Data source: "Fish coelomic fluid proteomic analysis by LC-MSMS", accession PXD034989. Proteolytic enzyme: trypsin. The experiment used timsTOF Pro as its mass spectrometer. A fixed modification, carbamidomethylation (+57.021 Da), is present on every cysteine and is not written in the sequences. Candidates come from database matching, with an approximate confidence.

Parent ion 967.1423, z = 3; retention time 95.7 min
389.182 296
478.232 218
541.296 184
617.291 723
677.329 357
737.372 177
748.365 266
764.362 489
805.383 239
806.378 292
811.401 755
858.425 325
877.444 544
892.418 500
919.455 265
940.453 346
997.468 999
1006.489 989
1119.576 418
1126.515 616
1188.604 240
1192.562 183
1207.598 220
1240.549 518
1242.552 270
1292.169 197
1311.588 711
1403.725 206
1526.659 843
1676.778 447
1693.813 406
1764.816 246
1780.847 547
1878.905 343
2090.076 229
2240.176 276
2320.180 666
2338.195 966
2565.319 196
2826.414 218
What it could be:
* LSPDGFFLEISPVSVANEGEYECVIK (90%)
Chemical formula: C131H199N29O43S
Cleavages seen: 12 of 25
Peak labels: 617.29: b6, 677.33: int PDGFFL, 764.36: b7, 811.40: y6, 877.44: b8, 940.45: y7, 997.47: y8, 1006.49: b9, 1119.58: b10, 1126.52: y9, 1188.60: b11-H2O, 1240.55: y10, 1311.59: y11, 1676.78: y15-NH3, 1693.81: y15, 1780.85: y16